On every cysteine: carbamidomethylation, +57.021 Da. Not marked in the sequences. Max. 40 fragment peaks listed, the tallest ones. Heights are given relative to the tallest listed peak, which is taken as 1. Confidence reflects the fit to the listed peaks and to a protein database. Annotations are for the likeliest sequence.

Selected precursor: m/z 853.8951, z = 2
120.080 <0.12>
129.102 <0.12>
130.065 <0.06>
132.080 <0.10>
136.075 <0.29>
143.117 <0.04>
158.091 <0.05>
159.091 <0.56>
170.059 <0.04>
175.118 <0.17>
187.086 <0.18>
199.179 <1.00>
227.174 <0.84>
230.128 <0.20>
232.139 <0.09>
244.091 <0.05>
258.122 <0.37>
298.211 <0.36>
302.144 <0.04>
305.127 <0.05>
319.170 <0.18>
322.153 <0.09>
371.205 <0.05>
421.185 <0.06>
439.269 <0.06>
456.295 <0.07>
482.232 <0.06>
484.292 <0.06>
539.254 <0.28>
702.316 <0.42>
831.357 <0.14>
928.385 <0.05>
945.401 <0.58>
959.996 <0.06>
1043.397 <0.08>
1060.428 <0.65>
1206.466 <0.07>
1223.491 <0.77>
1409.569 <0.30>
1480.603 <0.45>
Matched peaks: 175.118: y(1), 232.139: y(2), 319.170: y(3), 482.232: y(4), 539.254: y(5), 702.316: y(6), 831.357: y(7), 945.401: y(8), 1060.428: y(9), 1223.491: y(10), 1409.569: y(11), 1480.603: y(12), 227.174: b(2), 298.211: b(3), 484.292: b(4), 158.091: y(1)-NH3, 302.144: y(3)-NH3, 1043.397: y(9)-NH3, 1206.466: y(10)-NH3, 199.179: a(2), 456.295: a(4), 230.128: int. AW-CO, 244.091: int. NE, 258.122: int. AW, 371.205: int. IAW, 421.185: int. AWY, 136.075: immonium Y, 159.091: immonium W
Candidates: {"LIAWYDNEYGYSGR": "99%"}
Modifications: none; Elemental formula: C79H107N19O24; Calculated monoisotopic mass: 1705.7736 Da; Error: +1.2 ppm; Organism: Phaeodactylum tricornutum; Residues the ladder does not order: none

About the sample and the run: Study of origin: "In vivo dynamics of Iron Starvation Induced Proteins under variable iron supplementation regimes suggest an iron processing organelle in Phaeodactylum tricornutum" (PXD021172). The sample material stems from Phaeodactylum tricornutum. Sample details: material: cells. Proteolysis was carried out with trypsin. Instrument for these spectra: Q Exactive Plus.